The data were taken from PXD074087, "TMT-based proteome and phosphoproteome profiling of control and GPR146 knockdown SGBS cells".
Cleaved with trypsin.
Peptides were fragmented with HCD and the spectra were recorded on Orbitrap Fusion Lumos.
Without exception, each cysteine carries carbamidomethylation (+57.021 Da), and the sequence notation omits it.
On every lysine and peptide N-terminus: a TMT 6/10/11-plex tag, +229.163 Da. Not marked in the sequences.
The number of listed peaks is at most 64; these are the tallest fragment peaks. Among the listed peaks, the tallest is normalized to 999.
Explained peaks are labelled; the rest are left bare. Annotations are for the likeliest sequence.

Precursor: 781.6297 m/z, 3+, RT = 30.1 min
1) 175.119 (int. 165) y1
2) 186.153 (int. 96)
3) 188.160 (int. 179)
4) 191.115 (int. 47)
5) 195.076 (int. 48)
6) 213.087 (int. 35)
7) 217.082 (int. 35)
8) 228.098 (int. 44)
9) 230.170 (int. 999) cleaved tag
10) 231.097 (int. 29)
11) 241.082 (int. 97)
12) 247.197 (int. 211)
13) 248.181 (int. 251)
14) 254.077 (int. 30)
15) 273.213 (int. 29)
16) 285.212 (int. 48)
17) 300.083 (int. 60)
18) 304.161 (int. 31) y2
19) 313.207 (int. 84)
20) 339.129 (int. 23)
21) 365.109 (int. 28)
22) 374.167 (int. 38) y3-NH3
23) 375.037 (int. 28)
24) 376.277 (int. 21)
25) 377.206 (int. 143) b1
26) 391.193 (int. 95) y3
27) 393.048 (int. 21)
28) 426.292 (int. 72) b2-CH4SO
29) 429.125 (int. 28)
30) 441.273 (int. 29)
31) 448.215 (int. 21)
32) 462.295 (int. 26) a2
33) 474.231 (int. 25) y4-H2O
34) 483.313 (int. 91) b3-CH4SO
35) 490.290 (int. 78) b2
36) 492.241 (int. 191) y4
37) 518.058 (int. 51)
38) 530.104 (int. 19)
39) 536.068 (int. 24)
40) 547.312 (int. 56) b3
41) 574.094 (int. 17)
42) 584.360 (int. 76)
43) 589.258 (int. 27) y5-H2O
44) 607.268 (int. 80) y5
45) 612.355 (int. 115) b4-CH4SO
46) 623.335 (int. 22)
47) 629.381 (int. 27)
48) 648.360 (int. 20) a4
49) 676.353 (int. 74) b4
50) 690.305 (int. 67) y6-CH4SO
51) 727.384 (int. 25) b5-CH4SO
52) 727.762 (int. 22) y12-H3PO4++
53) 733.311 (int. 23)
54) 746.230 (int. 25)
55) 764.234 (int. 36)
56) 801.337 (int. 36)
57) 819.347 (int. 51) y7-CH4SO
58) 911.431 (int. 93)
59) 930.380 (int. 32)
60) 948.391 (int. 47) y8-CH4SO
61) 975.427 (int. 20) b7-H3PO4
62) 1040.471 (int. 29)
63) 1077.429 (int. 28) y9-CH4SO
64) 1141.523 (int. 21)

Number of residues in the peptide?
The peptide is 17 residues long.

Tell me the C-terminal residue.
Arginine, written R.

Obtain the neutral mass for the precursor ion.
2341.867 Da, which is the difference m/z − 1.00728 multiplied by 3.

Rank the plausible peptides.
M[+15.9949]LGEDS[+79.9663]DEEEEM[+15.9949]DTSER
Match probability: 99%
Lower-ranked matches: none

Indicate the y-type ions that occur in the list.
y1, y2, y3, y4 and y5.

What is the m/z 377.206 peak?
The peak at m/z 377.206 is the ion b1, which here means the first residue (M), charge 1+.